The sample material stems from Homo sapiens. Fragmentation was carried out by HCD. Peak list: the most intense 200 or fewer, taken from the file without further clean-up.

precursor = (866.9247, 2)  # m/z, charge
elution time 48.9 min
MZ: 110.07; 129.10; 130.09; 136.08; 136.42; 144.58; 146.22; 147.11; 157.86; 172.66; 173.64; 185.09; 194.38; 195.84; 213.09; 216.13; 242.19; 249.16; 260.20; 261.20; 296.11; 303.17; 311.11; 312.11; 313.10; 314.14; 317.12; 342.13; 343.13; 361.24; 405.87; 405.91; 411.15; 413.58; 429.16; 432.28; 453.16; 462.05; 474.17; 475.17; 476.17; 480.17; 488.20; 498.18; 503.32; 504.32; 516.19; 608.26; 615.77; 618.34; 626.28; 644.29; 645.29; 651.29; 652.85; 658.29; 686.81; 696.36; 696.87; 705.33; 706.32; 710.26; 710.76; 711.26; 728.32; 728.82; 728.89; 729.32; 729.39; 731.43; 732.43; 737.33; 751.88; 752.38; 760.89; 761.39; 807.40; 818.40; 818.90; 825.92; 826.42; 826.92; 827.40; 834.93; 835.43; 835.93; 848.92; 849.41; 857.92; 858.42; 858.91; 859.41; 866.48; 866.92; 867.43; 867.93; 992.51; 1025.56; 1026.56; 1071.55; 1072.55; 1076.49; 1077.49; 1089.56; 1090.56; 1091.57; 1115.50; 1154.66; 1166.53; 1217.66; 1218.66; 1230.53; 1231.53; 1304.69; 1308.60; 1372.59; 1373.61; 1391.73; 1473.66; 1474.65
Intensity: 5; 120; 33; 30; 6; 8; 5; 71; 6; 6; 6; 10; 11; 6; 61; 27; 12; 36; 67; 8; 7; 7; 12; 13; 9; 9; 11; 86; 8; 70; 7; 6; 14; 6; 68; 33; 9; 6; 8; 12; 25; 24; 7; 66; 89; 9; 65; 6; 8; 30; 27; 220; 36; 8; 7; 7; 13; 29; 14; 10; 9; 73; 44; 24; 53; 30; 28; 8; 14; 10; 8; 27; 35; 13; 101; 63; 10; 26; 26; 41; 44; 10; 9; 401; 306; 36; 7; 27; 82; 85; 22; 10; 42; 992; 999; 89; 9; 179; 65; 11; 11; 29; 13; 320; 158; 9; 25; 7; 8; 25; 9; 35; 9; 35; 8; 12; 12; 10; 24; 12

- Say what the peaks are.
  y1-H2O (129.10); y1-NH3 (130.09); y1 (147.11); a2 (185.09); b2 (213.09); SK internal (216.13); y2-H2O (242.19); y2 (260.20); y2 iso1 (261.20); SSK internal (303.17); a3 (314.14); b3 (342.13); b3 iso1 (343.13); y3 (361.24); b4-H2O (411.15); b4 (429.16); y4 (432.28); a5 (488.20); b5-H2O (498.18); y5 (503.32); y5 iso1 (504.32); b5 (516.19); b11++ (615.77); y6 (618.34); b6-H2O (626.28); b6 (644.29); b6 iso1 (645.29); b12++ (651.29); y12++ (652.85); PNM(+15.99)IDA internal (658.29); b13++ (686.81); y13++ (696.36); y13++ iso1 (696.87); b14-H2O++ (728.32); b14-H2O++ iso1 (728.82); y14-CH4SO++ (728.89); b14-H2O++ iso2 (729.32); y14-CH4SO++ iso1 (729.39); y7 (731.43); y7 iso1 (732.43); b14++ (737.33); y14-H2O++ (751.88); y14-H2O++ iso1 (752.38); y14++ (760.89); y14++ iso1 (761.39); y15++ (818.40); y15++ iso1 (818.90); precursor-CH4SO++ (834.93); precursor-CH4SO++ iso1 (835.43); precursor-CH4SO++ iso2 (835.93); precursor-H2O++ (857.92); precursor-H2O++ iso1 (858.42); precursor++ (866.92); precursor++ iso1 (867.43); precursor++ iso2 (867.93); y9 (992.51); y10-CH4SO (1025.56); y10-CH4SO iso1 (1026.56); y10-H2O (1071.55); y10-H2O iso1 (1072.55); y10 (1089.56); y10 iso1 (1090.56); y10 iso2 (1091.57); b10 (1115.50); b11-CH4SO (1166.53); y11 (1217.66); y11 iso1 (1218.66); b11 (1230.53); b11 iso1 (1231.53); y12 (1304.69); b13-CH4SO (1308.60); b13 (1372.59); y13 (1391.73); b14 (1473.66)

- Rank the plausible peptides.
    PDESSKPNM(+15.99)IDAATLK, 99%

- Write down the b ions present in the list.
  b2, b3, b4, b5, b6, b10, b11, b12, b13 and b14.

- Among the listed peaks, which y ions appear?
  y1, y2, y3, y4, y5, y6, y7, y9, y10, y11, y12, y13, y14 and y15.

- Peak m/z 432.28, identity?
  m/z 432.28: y4, the last 4 residues (ATLK), charge 1+.